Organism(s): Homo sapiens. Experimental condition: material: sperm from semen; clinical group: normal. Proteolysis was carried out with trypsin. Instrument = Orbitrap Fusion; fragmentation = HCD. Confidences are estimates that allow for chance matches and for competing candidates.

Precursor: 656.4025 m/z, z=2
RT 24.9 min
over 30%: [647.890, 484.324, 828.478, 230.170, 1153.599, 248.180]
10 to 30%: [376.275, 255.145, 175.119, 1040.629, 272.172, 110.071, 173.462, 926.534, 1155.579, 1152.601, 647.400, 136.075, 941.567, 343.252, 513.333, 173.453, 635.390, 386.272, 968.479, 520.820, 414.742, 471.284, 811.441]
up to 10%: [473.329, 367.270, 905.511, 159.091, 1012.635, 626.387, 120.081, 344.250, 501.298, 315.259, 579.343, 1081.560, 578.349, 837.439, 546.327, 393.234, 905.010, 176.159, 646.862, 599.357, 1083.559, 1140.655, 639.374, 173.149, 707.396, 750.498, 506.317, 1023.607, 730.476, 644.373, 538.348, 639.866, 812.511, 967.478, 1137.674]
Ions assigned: y1 +R = 175.119, y2 +P = 272.172, y4 +LV = 484.324, y8 = 926.534, b1 +[+229.1629]-R = 386.272, b2 +D = 501.298, b5 +VLD = 828.478, b5++ = 414.742, b6 +L = 941.567, b6++ = 471.284, b7 +V = 1040.629, b7++ = 520.820, b8 +P = 1137.674, y2-NH3 = 255.145, b7-NH3 = 1023.607, a7 = 1012.635, p-H2O++ = 647.400, p-NH3++ = 647.890, tag ion = 230.170
Peptide call: [+229.1629]-RDVLDLVPR (prob. 99%)
Chemical formula: C55[13C]4H103N16[15N]O16
Monoisotopic mass: 1310.7873 Da
Bonds covered: 6 of 8
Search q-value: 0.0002
Source protein: Nuclear pore membrane glycoprotein 210-like (NUP210L, Q5VU65)
Measured neutral mass: 1310.790 Da
Order taken from the database: V3-D5